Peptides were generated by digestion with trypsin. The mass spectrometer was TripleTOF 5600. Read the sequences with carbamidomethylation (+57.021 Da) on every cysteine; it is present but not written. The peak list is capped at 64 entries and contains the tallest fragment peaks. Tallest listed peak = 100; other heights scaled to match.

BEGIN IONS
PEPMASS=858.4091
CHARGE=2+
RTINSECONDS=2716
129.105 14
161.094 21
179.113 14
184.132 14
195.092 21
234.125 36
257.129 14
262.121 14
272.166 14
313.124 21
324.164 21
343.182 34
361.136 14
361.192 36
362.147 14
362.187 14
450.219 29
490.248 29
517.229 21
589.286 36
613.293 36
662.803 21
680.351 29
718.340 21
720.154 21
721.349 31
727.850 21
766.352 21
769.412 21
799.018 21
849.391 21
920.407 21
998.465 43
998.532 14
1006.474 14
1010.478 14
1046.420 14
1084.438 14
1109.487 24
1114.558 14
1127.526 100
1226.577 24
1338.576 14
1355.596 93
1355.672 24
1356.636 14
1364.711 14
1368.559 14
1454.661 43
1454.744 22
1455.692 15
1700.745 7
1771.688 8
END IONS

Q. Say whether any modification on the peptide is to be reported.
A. The answer is no.

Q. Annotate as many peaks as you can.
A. 450.219 = y4, 613.293 = y5, 998.465 = y9, 1127.526 = y10, 1226.577 = y11, 727.850 = y13++, 262.121 = b2, 361.192 = b3, 718.340 = b6, 343.182 = b3-H2O, 234.125 = a2, 849.391 = parent-H2O++

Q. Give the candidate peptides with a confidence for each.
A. NFVEVEGNTIYSSEK (very strong)

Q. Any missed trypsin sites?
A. No missed cleavages.

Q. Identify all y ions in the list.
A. y4, y5, y9, y10, y11 and y13.

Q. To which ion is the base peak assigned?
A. The ion y10 gives the peak at m/z 1127.526; it corresponds to the last 10 residues (EGNTIYSSEK), charge 1+.